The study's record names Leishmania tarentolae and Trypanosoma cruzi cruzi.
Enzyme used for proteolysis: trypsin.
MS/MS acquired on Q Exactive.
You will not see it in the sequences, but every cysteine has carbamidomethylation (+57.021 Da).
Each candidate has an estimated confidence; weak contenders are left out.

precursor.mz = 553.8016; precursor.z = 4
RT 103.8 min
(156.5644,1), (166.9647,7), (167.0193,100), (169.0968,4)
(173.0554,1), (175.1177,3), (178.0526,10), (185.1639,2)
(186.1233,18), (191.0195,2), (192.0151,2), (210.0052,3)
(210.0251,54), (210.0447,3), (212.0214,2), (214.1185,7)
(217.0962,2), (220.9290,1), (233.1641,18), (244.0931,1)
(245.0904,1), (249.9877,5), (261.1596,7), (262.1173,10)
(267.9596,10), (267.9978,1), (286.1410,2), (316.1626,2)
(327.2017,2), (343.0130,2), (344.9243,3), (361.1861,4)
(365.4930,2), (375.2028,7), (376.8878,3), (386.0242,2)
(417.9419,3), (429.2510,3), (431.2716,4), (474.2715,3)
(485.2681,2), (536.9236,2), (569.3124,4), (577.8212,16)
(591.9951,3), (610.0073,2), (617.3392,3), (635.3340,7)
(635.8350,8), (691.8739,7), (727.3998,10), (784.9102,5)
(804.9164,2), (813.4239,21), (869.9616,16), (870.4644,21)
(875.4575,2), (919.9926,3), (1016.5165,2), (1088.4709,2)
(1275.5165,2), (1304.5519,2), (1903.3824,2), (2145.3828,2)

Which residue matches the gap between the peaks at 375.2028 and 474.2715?
Measured gap 99.0687 versus residue mass 99.0684: a match to valine (V).

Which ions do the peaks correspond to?
175.1177	y(1) +R
431.2716	y(3) +KQ
617.3392	y(5) +GE
870.4644	y(8) +GPV
577.8212	y(10)++ +QR
635.3340	y(11)++ +D
691.8739	y(12)++ +I
727.3998	y(13)++ +A
485.2681	y(13)+++
784.9102	y(14)++ +D
813.4239	y(15)++ +G
869.9616	y(16)++ +L
261.1596	b(2) +IF
375.2028	b(3) +N
474.2715	b(4) +V
569.3124	y(10)-NH3++
804.9164	y(15)-NH3++
233.1641	a(2)
244.0931	GDA internal
286.1410	LGD internal
327.2017	NVL internal
361.1861	FNV internal
635.8350	y(11)++ 13C

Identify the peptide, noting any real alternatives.
IFNVLGDAIDQRGPVGEKQR
ID confidence: 99%
Close rivals: -

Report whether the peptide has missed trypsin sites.
2; cleavage was missed after R12 and K18.

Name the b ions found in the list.
b2, b3 and b4.